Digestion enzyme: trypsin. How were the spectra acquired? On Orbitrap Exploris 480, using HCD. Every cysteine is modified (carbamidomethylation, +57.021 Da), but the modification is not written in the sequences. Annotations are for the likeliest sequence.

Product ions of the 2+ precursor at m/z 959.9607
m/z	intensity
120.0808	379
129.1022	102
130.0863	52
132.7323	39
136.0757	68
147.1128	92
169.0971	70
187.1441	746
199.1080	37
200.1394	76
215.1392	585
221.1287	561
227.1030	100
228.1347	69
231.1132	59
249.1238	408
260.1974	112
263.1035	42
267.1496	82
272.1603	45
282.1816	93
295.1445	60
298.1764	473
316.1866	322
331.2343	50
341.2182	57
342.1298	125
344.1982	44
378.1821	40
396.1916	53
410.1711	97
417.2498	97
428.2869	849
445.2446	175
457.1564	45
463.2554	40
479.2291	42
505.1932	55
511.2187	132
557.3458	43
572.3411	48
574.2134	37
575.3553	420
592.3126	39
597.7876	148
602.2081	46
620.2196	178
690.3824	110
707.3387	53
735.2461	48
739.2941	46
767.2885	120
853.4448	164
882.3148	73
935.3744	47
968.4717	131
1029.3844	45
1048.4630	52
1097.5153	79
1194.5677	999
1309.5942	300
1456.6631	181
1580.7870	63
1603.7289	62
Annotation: {"immonium F": 120.08, "y1-18": 129.10, "y1-17": 130.09, "immonium Y": 136.08, "y1": 147.11, "int PA": 169.10, "a2": 187.14, "int PE-28": 199.11, "b2": 215.14, "int TF-28": 221.13, "int PE": 227.10, "int TF-18": 231.11, "int TF": 249.12, "y2": 260.20, "int FD": 263.10, "int FF-28": 267.15, "int PAL": 282.18, "int FF": 295.14, "b3-18": 298.18, "b3": 316.19, "y3": 331.23, "int DPE": 342.13, "int TFF-18": 378.18, "int TFF": 396.19, "int FFD": 410.17, "y4": 428.29, "b4-18": 445.24, "int DPED": 457.16, "b4": 463.26, "int PEDY": 505.19, "int TFFD": 511.22, "y5": 575.36, "b5-18": 592.31, "y10^2": 597.79, "int PEDYD": 620.22, "y6": 690.38, "b6-18": 707.34, "int PEDYDF": 767.29, "y7": 853.44, "y8": 968.47, "b9-18": 1048.46, "y9": 1097.52, "y10": 1194.57, "y11": 1309.59, "y12": 1456.66, "y13": 1603.73}
Ranking:
1. TLTFFDPEDYDFPALK (0.99)
Elemental formula: C92H127N17O28
Calculated mass: 1917.9036 Da
Error: +1.7 ppm
Bonds covered: 14 of 15
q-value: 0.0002
Neutral mass: 1917.907 Da